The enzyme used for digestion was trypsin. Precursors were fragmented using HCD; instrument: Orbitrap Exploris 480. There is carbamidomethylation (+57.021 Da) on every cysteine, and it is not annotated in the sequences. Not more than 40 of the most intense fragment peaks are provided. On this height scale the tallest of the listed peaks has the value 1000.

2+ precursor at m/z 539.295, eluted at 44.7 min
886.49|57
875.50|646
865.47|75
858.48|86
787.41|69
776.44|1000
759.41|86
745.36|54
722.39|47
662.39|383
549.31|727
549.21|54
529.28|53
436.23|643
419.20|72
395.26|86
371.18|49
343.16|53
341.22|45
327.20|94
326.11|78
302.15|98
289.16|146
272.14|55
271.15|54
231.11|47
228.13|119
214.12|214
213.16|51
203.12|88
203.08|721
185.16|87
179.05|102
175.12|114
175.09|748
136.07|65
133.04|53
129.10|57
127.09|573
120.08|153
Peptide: AMVNLIFGGR 99%
PTMs: none
Formula: C48H80N14O12S
Cleavages seen: 7 of 9
Order not shown by the fragments: A1-M2
Ions assigned: 120.08 = F immonium | 175.09 = a2+ | 175.12 = y1+ | 203.08 = b2+ | 203.12 = int MV-CO | 214.12 = int VN | 228.13 = int NL | 231.11 = int MV | 272.14 = y3-NH3+ | 289.16 = y3+ | 302.15 = b3+ | 327.20 = int VNL | 419.20 = y4-NH3+ | 436.23 = y4+ | 529.28 = b5+ | 549.31 = y5+ | 662.39 = y6+ | 759.41 = y7-NH3+ | 776.44 = y7+ | 858.48 = y8-NH3+ | 875.50 = y8+